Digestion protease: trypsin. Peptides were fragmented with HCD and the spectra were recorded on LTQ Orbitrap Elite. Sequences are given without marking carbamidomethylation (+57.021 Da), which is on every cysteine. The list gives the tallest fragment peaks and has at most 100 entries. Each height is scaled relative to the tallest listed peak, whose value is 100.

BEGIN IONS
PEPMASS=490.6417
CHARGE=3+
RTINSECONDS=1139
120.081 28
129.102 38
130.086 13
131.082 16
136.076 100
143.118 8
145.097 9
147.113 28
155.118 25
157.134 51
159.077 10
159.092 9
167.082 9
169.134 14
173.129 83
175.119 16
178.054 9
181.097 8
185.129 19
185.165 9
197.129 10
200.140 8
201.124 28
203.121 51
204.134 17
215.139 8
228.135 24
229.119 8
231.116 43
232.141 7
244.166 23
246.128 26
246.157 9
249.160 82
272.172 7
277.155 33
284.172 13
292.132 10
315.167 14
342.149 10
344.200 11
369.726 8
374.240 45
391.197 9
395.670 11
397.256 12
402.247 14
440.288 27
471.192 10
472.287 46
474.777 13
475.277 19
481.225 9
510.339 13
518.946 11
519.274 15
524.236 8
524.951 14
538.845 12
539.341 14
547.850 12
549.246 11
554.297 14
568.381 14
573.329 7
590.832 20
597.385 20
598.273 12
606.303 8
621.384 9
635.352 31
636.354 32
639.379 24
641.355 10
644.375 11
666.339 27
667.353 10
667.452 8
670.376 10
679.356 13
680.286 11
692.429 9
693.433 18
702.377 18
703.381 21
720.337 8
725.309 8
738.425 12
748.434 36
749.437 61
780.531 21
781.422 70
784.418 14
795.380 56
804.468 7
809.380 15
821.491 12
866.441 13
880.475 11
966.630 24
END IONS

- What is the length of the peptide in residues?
  A total of 13 residues.

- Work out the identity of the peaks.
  {"y1": 147.113, "y4": 440.288, "y5": 568.381, "y6": 667.452, "y7": 780.531, "y9": 966.630, "y10++": 547.850, "y11++": 597.385, "b2": 277.155, "y1-H2O": 129.102, "y1-NH3": 130.086, "y10-H2O++": 538.845, "y10-NH3++": 539.341, "a2": 249.160, "int(VQS)": 315.167, "immonium Y": 136.076}

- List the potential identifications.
  YLVQSVLVKPPVK
Probability correct: 99%
Likely also present: VMLYPSRI [z=2] - b2 231.116, b3 344.200, y4 472.287, y5 635.352, y6 748.434